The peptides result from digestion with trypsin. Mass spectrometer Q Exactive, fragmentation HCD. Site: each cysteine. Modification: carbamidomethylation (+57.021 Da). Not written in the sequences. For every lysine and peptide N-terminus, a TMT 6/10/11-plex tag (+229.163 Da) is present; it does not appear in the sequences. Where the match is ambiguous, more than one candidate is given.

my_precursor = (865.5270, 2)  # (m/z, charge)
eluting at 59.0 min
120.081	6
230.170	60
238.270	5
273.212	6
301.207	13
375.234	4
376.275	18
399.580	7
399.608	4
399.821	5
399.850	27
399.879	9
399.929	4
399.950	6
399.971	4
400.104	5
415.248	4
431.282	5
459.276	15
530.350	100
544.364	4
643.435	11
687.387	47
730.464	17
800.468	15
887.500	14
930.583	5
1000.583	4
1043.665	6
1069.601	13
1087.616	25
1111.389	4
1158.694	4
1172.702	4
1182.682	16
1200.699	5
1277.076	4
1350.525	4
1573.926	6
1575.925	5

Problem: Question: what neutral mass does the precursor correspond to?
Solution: Mass (neutral) 1729.039 Da, computed as (m/z − 1.00728) × 2.

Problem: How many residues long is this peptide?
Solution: A total of 13 residues.

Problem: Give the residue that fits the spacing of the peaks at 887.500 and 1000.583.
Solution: The spacing comes out at 113.083. That corresponds to leucine or isoleucine (L/I), residue mass 113.084.

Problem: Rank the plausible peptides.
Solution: AGTLDLSLSLPGK
Confidence: 0.99
Alternative assignments: none found

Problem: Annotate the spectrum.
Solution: 530.350 -> y3; 230.170 -> cleaved tag; 687.387 -> b5; 1087.616 -> b9; 376.275 -> y1; 730.464 -> y5; 1182.682 -> b10-H2O; 459.276 -> b3; 800.468 -> b6; 887.500 -> b7; 1069.601 -> b9-H2O; 301.207 -> b1; 643.435 -> y4; 273.212 -> a1; 1043.665 -> y8; 1200.699 -> b10; 431.282 -> a3; 930.583 -> y7; 1000.583 -> b8; 1158.694 -> y9; 1172.702 -> a10